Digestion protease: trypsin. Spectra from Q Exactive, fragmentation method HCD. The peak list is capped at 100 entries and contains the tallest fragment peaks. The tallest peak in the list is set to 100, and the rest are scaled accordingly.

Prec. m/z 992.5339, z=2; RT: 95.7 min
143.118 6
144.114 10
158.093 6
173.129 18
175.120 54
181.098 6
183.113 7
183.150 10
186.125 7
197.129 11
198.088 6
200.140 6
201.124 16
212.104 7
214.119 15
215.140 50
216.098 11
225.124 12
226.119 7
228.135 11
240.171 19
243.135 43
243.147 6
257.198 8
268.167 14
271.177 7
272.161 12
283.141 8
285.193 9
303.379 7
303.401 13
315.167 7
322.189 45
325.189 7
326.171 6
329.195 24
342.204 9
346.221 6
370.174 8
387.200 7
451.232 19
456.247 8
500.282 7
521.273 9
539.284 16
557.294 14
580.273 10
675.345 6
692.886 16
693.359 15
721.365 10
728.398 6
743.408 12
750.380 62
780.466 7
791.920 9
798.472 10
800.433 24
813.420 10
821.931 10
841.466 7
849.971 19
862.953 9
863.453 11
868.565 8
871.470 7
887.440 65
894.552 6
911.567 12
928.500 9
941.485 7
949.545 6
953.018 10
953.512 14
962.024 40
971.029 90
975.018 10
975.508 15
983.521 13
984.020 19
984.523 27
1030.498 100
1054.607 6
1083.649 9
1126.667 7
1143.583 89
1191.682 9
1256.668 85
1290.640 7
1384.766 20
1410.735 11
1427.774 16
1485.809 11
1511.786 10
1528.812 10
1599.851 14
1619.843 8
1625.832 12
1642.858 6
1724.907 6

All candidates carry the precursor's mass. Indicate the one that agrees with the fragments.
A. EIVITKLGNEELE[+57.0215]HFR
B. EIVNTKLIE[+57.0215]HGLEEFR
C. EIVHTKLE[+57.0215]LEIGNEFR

Choice B (EIVNTKLIE[+57.0215]HGLEEFR). b and y ions matched: 8 for A, 18 for B and 8 for C.

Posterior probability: 0.90
Fragment ions: 887.440 = y7, 750.380 = y6, 175.120 = y1, 215.140 = a2, 322.189 = y2, 243.135 = b2, 984.523 = prec-NH3(2+) iso1, 451.232 = y3, 984.020 = prec-NH3(2+), 1427.774 = y11, 539.284 = b5-H2O, 693.359 = y5, 557.294 = b5, 983.521 = prec-H2O(2+), 1625.832 = y13-NH3, 911.567 = b8, 225.124 = b2-H2O, 863.453 = y14-NH3(2+) iso1, 1410.735 = y11-NH3, 1511.786 = y12-NH3, 821.931 = y13(2+), 1528.812 = y12, 798.472 = b7, 580.273 = y4, 813.420 = y13-NH3(2+), 342.204 = b3, 862.953 = y14-NH3(2+), 456.247 = b4, 315.167 = int VNT, 780.466 = b7-H2O, 871.470 = y14(2+), 1642.858 = y13, 1724.907 = y14-NH3, 675.345 = y5-H2O, 158.093 = y1-NH3